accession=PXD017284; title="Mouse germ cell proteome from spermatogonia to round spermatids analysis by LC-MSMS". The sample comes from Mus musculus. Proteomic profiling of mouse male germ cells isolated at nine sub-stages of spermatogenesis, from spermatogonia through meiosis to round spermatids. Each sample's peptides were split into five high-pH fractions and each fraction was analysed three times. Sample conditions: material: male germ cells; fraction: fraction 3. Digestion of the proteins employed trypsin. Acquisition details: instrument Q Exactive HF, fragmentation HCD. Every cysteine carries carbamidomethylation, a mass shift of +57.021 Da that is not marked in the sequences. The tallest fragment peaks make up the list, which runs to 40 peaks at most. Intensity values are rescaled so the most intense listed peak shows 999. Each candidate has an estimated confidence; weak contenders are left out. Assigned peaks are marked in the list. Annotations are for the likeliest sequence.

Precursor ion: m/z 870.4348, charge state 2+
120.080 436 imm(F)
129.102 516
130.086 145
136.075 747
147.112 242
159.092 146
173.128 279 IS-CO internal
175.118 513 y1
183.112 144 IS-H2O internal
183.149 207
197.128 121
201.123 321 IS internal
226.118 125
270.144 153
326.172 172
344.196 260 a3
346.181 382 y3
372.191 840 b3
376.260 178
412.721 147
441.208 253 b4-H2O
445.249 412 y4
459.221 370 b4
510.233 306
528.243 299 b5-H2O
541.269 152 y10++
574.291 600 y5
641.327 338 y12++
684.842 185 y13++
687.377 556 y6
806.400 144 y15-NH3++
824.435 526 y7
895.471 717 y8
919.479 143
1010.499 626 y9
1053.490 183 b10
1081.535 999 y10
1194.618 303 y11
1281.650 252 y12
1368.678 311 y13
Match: [Gln->pyro-Glu]-QFISSLADAHIEVGNR (secure)
Mods: cyclisation to pyroglutamate on the N-terminus
Mass error: -5.1 ppm
Explained intensity: 76%
Cleavages seen: 12 of 15
Protein match: B-TFIID TATA-box binding protein associated factor 1 (Btaf1, E9QAE3)
Location: 779-794
Precursor neutral mass: 1738.855 Da